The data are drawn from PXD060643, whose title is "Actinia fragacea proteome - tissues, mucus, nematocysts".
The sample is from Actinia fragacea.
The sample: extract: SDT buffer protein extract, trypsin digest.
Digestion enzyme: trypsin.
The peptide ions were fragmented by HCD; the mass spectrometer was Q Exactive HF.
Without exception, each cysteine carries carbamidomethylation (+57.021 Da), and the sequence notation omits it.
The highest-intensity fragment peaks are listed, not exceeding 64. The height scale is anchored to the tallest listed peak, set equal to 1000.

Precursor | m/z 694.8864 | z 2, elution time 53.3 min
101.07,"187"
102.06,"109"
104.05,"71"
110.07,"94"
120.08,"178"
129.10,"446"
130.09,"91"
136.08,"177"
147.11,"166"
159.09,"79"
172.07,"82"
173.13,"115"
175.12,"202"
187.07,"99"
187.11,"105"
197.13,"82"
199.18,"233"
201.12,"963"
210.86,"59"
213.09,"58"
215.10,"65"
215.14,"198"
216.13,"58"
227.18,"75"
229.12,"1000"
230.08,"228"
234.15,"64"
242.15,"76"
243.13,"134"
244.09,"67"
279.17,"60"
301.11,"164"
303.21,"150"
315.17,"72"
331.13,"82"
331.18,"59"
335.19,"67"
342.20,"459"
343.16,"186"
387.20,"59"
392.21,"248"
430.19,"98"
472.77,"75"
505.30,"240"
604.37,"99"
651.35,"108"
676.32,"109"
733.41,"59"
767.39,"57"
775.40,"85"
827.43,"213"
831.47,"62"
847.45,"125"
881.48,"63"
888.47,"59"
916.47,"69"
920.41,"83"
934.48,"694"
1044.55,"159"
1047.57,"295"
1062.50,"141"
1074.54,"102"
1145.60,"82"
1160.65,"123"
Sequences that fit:
#1 DILISNEVIGTSK, probability 0.99
Mods: none
Formula: C60H105N15O22
Theoretical neutral mass: 1387.7559 Da
Precursor mass error: +1.7 ppm
Bond coverage: 11 of 12
Neutral mass: 1387.758 Da
Order not shown by the fragments: D1-I2
Ions assigned:
E immonium 102.06
y1-18 129.10
y1-17 130.09
y1 147.11
int IL-28 199.18
a2 201.12
y2-18 216.13
int IL 227.18
b2 229.12
y2 234.15
int NE 244.09
int ISN 315.17
int SNE 331.13
y3 335.19
b3 342.20
int NEV 343.16
y4 392.21
int SNEV 430.19
y5 505.30
y6 604.37
y7 733.41
b7-18 767.39
y8 847.45
y9-18 916.47
y9 934.48
y10 1047.57
y11 1160.65